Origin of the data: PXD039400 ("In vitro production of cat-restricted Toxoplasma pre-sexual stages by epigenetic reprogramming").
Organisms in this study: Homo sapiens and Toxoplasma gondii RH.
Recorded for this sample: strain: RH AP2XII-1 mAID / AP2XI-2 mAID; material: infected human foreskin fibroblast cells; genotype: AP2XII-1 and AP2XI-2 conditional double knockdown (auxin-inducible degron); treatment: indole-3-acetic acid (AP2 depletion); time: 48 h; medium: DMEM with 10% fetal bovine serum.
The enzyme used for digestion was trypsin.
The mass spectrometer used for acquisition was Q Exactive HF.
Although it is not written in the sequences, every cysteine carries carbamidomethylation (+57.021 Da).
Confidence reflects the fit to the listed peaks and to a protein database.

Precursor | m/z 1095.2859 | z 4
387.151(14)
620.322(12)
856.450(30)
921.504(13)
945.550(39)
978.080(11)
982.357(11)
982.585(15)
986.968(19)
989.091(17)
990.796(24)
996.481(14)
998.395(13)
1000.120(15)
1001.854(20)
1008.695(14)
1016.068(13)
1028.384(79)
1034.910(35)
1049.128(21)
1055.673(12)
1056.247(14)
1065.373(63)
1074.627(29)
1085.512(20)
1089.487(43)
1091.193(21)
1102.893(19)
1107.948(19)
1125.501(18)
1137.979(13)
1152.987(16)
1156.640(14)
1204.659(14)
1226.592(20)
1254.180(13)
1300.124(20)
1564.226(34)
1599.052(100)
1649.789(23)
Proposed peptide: EEQVISLGPQVAEGENVFGVCHIFASFN(+0.98)DTFVHVTDLSGK
Match confidence: 0.40
Lower-ranked matches: none found
Peak identities: y6 (620.322) | y22^2+ (1226.592) | y23^2+ (1300.124) | y27^3+ (1000.120) | y28^2+ (1564.226) | b3 (387.151) | b8 (856.450) | y15-H2O (1649.789)